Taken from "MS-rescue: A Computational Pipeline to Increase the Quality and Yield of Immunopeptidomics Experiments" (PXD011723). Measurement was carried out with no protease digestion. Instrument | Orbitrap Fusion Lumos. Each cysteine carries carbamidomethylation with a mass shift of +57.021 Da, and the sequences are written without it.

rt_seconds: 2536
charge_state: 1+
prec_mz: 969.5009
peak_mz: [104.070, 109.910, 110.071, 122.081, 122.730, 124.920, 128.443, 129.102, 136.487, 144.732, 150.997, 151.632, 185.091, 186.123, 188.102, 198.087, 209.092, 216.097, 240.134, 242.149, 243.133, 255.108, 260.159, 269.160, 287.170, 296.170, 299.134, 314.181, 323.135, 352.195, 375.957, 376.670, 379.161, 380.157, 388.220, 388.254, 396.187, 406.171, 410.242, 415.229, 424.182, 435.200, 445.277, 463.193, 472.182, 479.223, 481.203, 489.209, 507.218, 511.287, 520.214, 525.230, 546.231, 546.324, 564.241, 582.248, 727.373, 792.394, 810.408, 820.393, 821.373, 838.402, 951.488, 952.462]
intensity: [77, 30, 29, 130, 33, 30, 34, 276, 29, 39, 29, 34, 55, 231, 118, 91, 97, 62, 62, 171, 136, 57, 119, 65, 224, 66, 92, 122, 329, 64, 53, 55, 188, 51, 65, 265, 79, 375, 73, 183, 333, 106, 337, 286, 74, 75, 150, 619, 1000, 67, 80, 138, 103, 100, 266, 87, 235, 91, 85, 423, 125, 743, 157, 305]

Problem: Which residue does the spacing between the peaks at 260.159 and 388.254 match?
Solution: The two peaks differ by 128.095; this matches lysine (K), residue mass 128.095.

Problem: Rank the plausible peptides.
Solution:
1) [Gln->pyro-Glu]-QPNTTGKQL (99%)

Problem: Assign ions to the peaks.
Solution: b5-18 at 507.218 | b8 at 838.402 | b8-18 at 820.393 | b4-18 at 406.171 | y4 at 445.277 | b4 at 424.182 | b3 at 323.135 | b6-18 at 564.241 | y3 at 388.254 | int. GK at 186.123 | int. TGK at 287.170 | int. TGKQ at 415.229 | y2-18 at 242.149 | precursor-18 at 951.488 | b5 at 525.230 | b8-17 at 821.373 | int. GKQ at 314.181 | y2 at 260.159 | int. NT-28 at 188.102 | y5 at 546.324 | b2 at 209.092 | int. NT-18 at 198.087 | b6 at 582.248 | a8 at 810.408 | a4 at 396.187 | int. TTGK at 388.220 | int. TGK-18 at 269.160 | int. NT at 216.097

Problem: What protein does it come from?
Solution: Moesin (MSN, P26038), residues 21 to 29; it is shared, with other genes numbering 2.

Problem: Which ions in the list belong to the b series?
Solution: b2, b3, b4, b5, b6 and b8.